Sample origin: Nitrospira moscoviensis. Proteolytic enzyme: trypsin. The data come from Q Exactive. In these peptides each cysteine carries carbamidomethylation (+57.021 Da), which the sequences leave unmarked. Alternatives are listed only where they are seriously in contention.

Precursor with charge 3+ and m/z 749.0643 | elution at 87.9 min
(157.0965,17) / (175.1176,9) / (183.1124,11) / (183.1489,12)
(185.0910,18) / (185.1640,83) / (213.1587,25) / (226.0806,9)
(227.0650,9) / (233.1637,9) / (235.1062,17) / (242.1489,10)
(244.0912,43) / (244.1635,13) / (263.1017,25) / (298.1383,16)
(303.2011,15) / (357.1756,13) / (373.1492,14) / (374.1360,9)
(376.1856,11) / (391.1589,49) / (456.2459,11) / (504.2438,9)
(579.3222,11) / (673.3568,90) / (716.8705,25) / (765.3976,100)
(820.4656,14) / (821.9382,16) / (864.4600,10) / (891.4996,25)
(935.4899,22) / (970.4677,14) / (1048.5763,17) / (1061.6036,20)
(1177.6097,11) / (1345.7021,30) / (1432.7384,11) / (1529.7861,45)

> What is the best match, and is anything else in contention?
VIQDFLPSPAELAFREEGVK (0.99)

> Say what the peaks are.
157.0965,int. GV
185.0910,int. PS
185.1640,a2
213.1587,b2
235.1062,int. DF-CO
242.1489,int. IQ
244.0912,int. QD
263.1017,int. DF
298.1383,int. PAE
303.2011,y3
357.1756,int. IQD
376.1856,int. DFL
391.1589,int. QDF
456.2459,b4
504.2438,int. IQDF
673.3568,y12 2+
716.8705,y13 2+
765.3976,y14 2+
821.9382,y15 2+
864.4600,y7
935.4899,y8
1048.5763,y9
1177.6097,y10
1345.7021,y12
1432.7384,y13
1529.7861,y14

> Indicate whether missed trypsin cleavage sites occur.
Yes; the enzyme missed 1, after R15.

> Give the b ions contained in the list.
b2 and b4.

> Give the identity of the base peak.
mz=765.3976; ion=y14 2+; description=the last 14 residues (PSPAELAFREEGVK), charge 2+

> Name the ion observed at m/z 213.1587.
That peak, m/z 213.1587, is b2: the first 2 residues (VI), charge 1+.